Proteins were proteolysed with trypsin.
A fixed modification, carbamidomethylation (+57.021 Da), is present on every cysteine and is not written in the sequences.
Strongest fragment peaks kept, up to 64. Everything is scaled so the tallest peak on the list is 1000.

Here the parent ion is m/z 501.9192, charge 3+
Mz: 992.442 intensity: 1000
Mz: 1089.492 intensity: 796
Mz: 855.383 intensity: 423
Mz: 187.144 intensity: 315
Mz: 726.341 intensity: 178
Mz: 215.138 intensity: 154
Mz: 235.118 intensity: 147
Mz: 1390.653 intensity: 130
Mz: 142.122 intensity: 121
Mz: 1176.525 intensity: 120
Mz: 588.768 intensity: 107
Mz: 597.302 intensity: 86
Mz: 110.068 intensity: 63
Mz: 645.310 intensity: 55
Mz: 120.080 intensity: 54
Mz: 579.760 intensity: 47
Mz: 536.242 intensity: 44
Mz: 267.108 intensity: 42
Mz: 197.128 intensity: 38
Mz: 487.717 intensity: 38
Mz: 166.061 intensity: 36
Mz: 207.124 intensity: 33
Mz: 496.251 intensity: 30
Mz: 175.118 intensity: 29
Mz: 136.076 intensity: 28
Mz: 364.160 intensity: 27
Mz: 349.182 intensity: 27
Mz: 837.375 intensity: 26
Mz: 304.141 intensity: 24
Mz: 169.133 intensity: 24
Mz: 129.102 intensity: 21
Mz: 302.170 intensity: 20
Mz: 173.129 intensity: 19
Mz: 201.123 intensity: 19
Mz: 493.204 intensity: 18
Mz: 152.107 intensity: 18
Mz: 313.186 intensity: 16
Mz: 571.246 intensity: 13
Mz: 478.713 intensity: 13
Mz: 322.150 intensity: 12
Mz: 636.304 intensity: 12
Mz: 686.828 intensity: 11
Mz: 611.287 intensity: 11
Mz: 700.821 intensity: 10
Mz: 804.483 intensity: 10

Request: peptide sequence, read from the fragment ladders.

Precursor m/z 501.9192, charge 3+, neutral mass 1502.736 Da.

y series read C-terminus first; origin at water plus a proton (19.018):
y1 175.118: +156.100 = R
y3 349.182: +174.064 = possibly S + S
y4 496.251: +147.069 = F
y5 597.302: +101.051 = T
y6 726.341: +129.039 = E
y7 855.383: +129.042 = E
y8 992.442: +137.059 = H
y9 1089.492: +97.050 = P
y10 1176.525: +87.033 = S
y12 1390.653: +214.128 = perhaps L/I + T (order unknown)
Delta mass, final y ion to intact peptide (MH+): 113.09 = L/I

These singly charged ions give only part of the sequence: L(214.128 Da)SPHEETF(174.064 Da)R. Mass does not tell L from I, so L stands for either.

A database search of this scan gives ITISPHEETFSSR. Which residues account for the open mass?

The gap of 214.128 is TI, calculated 214.132.
The gap of 174.064 is SS, calculated 174.064.
Its calculated mass is 1502.737 Da, and the precursor gives 1502.736.

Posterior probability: 99%
Marked peaks:
- 120.080: imm F
- 173.129: int(IS-28)
- 175.118: y1
- 187.144: a2
- 197.128: b2-18
- 201.123: int(IS)
- 207.124: int(PH-28)
- 215.138: b2
- 235.118: int(PH)
- 267.108: int(HE)
- 302.170: int(TIS)
- 304.141: int(SPH-18)
- 322.150: int(SPH)
- 349.182: y3
- 364.160: int(PHE)
- 487.717: y8-18^2+
- 493.204: int(PHEE)
- 496.251: y4
- 536.242: y9-18^2+
- 579.760: y10-18^2+
- 588.768: y10^2+
- 597.302: y5
- 636.304: y11-18^2+
- 645.310: y11^2+
- 686.828: y12-18^2+
- 726.341: y6
- 837.375: y7-18
- 855.383: y7
- 992.442: y8
- 1089.492: y9
- 1176.525: y10
- 1390.653: y12